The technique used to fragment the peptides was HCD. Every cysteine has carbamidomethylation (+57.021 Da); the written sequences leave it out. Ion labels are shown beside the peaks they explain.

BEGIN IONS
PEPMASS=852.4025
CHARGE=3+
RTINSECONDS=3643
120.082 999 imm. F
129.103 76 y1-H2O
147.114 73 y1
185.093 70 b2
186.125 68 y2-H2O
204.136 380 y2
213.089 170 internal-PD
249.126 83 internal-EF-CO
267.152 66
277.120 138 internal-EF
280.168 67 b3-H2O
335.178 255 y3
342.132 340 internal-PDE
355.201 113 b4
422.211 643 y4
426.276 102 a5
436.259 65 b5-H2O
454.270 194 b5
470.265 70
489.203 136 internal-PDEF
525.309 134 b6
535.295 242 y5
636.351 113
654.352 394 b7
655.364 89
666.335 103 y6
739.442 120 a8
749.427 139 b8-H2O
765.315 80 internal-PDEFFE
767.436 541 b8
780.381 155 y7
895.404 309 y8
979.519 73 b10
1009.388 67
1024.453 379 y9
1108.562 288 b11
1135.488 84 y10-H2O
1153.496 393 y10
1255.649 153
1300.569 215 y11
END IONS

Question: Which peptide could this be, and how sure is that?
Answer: PSLGVAELPDEFFEEDNMLSMGK [99%]

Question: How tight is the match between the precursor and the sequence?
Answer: From the calculated m/z, 852.3942, an error of +9.7 ppm follows.

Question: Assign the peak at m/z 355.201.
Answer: The ion b4 accounts for m/z 355.201: the first 4 residues (PSLG), charge 1+.

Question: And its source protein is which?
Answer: ATPase GET3 (GET3, O43681), residues 107 to 129.

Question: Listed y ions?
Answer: y1, y2, y3, y4, y5, y6, y7, y8, y9, y10 and y11.